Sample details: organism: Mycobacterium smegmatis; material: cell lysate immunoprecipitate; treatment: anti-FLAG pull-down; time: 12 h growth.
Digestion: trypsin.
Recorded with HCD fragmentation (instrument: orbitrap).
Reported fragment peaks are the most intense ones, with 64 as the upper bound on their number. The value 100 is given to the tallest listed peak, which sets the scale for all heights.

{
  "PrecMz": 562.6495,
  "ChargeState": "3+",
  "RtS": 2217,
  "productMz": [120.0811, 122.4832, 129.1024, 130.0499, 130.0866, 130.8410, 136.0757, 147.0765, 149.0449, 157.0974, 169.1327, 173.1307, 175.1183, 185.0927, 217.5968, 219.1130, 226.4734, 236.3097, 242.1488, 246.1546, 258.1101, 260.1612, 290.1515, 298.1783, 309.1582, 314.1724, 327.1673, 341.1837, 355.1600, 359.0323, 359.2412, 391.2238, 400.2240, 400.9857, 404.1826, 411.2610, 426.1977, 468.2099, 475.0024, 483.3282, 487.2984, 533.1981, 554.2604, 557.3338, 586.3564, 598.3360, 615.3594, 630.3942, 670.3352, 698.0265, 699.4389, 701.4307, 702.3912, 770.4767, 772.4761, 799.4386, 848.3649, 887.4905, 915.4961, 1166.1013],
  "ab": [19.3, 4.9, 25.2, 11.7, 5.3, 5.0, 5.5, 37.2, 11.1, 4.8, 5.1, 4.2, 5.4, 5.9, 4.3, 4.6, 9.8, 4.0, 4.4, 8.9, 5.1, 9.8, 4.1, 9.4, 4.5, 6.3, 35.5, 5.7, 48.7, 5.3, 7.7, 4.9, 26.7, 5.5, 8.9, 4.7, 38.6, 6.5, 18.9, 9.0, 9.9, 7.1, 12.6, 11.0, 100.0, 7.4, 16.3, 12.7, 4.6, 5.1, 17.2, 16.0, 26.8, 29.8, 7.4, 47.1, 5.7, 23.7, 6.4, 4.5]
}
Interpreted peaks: 120.0811 -> imm(F) | 175.1183 -> y(1) | 242.1488 -> int(GLA) | 246.1546 -> y(2) | 258.1101 -> int(AAD) | 290.1515 -> int(AFA) | 355.1600 -> int(AADP) | 359.2412 -> y(3) | 391.2238 -> y(7)-H2O++ | 400.2240 -> y(7)++ | 483.3282 -> b(5) | 487.2984 -> y(4) | 598.3360 -> y(5)-NH3 | 615.3594 -> y(5) | 630.3942 -> b(6) | 701.4307 -> b(7) | 702.3912 -> y(6) | 772.4761 -> b(8) | 799.4386 -> y(7) | 887.4905 -> b(9)
Proposed peptide: KLGLAFAADPSQQLAR
Est. probability: 99%
Chemical formula: C75H124N22O22
Calculated monoisotopic mass: 1684.9261 Da
Precursor mass error: +0.4 ppm
Intensity explained: 38%
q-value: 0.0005
Order taken from the database: K1-A5